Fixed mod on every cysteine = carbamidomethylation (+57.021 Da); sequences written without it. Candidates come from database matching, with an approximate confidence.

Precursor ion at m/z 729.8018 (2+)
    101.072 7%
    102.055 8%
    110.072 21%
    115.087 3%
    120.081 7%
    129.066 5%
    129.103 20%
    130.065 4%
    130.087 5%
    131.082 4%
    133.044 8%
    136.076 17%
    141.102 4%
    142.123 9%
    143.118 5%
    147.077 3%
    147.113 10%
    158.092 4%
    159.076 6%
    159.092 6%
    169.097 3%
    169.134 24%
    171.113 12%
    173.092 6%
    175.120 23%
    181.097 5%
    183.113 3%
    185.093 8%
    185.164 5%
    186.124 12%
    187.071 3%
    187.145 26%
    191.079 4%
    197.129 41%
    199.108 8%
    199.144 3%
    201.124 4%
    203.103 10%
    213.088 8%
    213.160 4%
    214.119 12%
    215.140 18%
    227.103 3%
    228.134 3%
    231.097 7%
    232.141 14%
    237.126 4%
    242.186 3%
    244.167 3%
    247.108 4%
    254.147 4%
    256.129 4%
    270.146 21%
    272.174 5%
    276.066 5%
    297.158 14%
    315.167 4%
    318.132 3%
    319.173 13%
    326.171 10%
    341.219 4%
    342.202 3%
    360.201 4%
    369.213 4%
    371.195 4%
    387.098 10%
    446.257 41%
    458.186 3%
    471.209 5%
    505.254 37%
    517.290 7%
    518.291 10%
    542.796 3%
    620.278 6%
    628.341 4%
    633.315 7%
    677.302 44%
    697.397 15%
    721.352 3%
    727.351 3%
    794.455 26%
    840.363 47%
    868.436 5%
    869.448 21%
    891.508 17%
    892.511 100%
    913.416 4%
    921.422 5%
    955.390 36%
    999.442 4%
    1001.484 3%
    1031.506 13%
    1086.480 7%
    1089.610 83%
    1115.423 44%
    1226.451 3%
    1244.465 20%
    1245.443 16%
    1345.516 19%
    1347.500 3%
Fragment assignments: y1 (175.120), y2 (232.141), y3 (319.173), y4 (505.254), y5 (620.278), y6 (677.302), y7 (840.363), y8 (955.390), y9 (1115.423), y10 (1244.465), y11 (1345.516), b2 (215.140), y1-NH3 (158.092), y10-H2O (1226.451), b2-H2O (197.129), b3-H2O (326.171), a2 (187.145), Imm-E (102.055), Imm-C(cam) (133.044), Imm-Y (136.076), Imm-W (159.092)
Interpretation: ITECDYGDWSGR
Estimated probability: 0.99
Mods: only the fixed ones | Chemical formula: C61H87N17O23S | Error: +0.6 ppm | Bonds covered: 11 of 11 | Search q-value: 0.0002 | Protein: Phosphoserine phosphatase 1 (pspA7, A0ABY3ZAD1) | Location: 82-93 | Species: Streptomyces rimosus | Residues whose order the peaks leave open: none

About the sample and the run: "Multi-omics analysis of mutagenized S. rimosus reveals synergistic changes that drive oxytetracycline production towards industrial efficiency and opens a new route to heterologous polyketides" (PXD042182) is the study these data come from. This one is from Streptomyces rimosus subsp. rimosus. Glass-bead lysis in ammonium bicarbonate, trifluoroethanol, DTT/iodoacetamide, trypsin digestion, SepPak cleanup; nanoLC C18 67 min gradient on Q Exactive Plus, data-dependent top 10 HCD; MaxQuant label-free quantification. Experimental condition: material: cells. The peptides result from digestion with trypsin. The software merged each recognised isotope cluster into one peak at charge 1.